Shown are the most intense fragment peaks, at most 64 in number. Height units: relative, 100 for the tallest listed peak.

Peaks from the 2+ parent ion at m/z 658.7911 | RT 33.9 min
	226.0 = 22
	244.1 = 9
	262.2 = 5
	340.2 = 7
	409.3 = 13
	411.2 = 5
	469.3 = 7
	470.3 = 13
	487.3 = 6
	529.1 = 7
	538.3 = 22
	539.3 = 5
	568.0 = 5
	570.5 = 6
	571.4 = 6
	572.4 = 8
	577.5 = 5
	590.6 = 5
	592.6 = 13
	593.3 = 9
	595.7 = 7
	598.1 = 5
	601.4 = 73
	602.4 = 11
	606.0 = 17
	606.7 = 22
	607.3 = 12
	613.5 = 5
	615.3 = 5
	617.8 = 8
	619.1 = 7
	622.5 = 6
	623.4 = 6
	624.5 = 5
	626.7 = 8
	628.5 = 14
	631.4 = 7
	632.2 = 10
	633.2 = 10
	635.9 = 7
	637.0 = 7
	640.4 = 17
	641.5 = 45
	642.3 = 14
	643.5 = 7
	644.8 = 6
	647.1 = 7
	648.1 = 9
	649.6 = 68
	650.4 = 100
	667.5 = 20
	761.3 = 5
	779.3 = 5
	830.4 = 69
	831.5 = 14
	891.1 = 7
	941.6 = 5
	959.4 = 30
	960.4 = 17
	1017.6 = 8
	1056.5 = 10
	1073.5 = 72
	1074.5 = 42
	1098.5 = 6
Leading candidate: DKNEYEEFSR
Est. probability: 99%
Close rivals: none
Monoisotopic mass: 1315.5681 Da
Precursor error: -0.3 ppm
Cleavages seen: 8 of 9
Order taken from the database: S9-R10
Peaks accounted for: b2 244.1, y2 262.2, b3-H2O 340.2, y3 409.3, b4-H2O 469.3, b4-NH3 470.3, b4 487.3, y4 538.3, y4 13C 539.3, y9-H2O++ 592.6, y9++ 601.4, precursor-H2O++ 649.6, y5 667.5, b6 779.3, y6 830.4, y6 13C 831.5, y7 959.4, y7 13C 960.4, y8-NH3 1056.5, y8 1073.5, y8 13C 1074.5

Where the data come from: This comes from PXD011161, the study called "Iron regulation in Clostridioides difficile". Taxon: Clostridioides difficile 050-P50-2011. Conditions of this sample: material: cells (cytoplasmic proteome); genotype: wild type; treatment: low iron; dose: 0.2 µM iron; time: exponential growth phase; medium: Clostridium difficile minimal medium (CDMM). The peptides come from proteins digested with trypsin. Run on LTQ Orbitrap Elite, fragmented with CID. Fragment m/z values are accurate only to about 0.5.